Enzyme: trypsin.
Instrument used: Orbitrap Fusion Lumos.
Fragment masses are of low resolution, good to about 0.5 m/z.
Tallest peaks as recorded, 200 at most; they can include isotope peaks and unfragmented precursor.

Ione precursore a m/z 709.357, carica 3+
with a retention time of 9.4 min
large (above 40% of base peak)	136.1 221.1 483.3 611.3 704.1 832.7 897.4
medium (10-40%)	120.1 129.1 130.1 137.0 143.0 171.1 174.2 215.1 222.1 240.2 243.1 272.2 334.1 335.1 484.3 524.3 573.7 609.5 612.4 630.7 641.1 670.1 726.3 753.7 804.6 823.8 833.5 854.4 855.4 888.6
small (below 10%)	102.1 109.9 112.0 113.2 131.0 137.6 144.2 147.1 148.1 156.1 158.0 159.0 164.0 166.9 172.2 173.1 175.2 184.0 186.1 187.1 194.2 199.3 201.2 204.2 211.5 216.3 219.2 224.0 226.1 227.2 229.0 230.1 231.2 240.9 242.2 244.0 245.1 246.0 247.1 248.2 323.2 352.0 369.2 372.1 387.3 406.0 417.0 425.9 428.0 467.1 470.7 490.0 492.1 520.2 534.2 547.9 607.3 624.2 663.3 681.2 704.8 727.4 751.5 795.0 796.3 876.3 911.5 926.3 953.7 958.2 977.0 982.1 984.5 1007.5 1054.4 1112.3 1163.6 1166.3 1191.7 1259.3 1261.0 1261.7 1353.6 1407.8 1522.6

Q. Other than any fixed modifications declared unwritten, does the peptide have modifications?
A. No, nothing to report.

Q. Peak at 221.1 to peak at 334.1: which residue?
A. With a residue mass of 113.1, leucine or isoleucine (L/I) matches the gap of 113.0.

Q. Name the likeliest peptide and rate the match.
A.
1. YGLEGTVFFEEKDKPNPR: very high

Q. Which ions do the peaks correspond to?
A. 272.2 (y2), 483.3 (y4), 242.2 (y4^2), 611.3 (y5), 726.3 (y6), 854.4 (y7), 630.7 (y10^2), 704.1 (y11^2), 753.7 (y12^2), 832.7 (y14^2), 897.4 (y15^2), 953.7 (y16^2), 982.1 (y17^2), 221.1 (b2), 334.1 (b3), 520.2 (b5), 369.2 (y3-NH3), 547.9 (y9-H2O^2), 120.1 (imm F), 136.1 (imm Y), 484.3 (y4 M+1), 612.4 (y5 M+1), 727.4 (y6 M+1)

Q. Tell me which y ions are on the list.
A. y2, y4, y5, y6, y7, y10, y11, y12, y14, y15, y16 and y17.

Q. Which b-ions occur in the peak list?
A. b2, b3 and b5.

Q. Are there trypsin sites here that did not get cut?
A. 1 left uncut: after K12.